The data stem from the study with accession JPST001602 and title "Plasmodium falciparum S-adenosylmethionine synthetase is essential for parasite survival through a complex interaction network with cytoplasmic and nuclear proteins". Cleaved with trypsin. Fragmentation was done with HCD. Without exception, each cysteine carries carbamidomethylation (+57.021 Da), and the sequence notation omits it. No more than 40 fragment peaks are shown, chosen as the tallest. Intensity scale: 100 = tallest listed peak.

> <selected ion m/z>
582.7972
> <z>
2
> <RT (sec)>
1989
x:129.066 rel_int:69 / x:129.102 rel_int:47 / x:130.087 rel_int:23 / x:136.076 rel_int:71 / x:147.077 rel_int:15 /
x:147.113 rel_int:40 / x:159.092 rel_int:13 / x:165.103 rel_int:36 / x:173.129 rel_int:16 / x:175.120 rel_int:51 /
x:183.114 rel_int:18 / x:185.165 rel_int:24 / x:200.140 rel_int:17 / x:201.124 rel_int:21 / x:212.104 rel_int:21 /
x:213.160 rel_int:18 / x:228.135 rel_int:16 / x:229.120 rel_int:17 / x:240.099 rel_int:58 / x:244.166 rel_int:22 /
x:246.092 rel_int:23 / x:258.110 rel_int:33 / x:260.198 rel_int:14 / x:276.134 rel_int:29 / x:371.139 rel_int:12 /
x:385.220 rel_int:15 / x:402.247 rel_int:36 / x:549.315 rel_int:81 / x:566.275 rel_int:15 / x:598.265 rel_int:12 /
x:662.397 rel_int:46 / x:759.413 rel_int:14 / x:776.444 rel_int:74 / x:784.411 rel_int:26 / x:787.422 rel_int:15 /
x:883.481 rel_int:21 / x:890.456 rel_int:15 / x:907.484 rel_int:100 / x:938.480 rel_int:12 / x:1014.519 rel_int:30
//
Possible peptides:
1. EQMNLFNLR (very high)
Formula: C50H81N15O15S
Calculated mass: 1163.5757 Da
Precursor mass error: +3.5 ppm
Explained intensity: 49%
Bond coverage: 6 of 8
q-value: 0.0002
Precursor neutral mass: 1163.580 Da
Order not fixed by the main ion series: E1-Q2, N7-L8
Peaks accounted for: 175.12 [y1] | 402.25 [y3] | 549.32 [y4] | 662.40 [y5] | 776.44 [y6] | 907.48 [y7] | 258.11 [b2] | 385.22 [y3-NH3] | 759.41 [y6-NH3] | 890.46 [y7-NH3] | 240.10 [b2-H2O] | 371.14 [b3-H2O] | 598.27 [b5-H2O] | 200.14 [int. NL-CO] | 228.14 [int. NL] | 246.09 [int. MN]